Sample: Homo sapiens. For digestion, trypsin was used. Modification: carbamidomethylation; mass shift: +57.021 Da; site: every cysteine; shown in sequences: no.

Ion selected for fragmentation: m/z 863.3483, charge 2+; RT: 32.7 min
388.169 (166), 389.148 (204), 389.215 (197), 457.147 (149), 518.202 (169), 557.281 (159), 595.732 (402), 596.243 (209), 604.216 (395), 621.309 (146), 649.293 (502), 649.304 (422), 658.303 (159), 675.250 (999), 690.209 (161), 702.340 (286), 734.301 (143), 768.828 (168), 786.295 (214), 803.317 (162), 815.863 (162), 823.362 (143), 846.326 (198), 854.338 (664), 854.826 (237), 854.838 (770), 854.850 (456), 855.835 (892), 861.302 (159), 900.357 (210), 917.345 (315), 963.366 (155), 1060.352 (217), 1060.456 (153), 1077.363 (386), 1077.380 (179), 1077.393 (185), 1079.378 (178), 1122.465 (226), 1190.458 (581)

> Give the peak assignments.
604.216 y4+, 675.250 y5+ +A, 803.317 y6+ +Q, 917.345 y7+ +N, 1077.380 y8+ +C, 1190.458 y9+ +L, 595.732 y9++, 389.148 b3+ +QME, 649.304 b5+ +FL, 1122.465 b9+, 786.295 y6-NH3+, 1060.352 y8-NH3+, 518.202 b4-H2O+, 621.309 a5+, 854.338 precursor-H2O++, 854.826 precursor-NH3++, 854.838 precursor-H2O++ isotope

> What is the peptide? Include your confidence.
QMEFLCNQAGY[Phospho]ER
Probability: 99%
Other possibilities: -

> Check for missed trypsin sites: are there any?
No missed cleavages.

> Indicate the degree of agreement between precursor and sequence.
The calculated m/z is 863.3417, so the error is +7.7 ppm.

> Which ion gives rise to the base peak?
m/z 675.250, ion y5+, the last 5 residues (AGYER), charge 1+.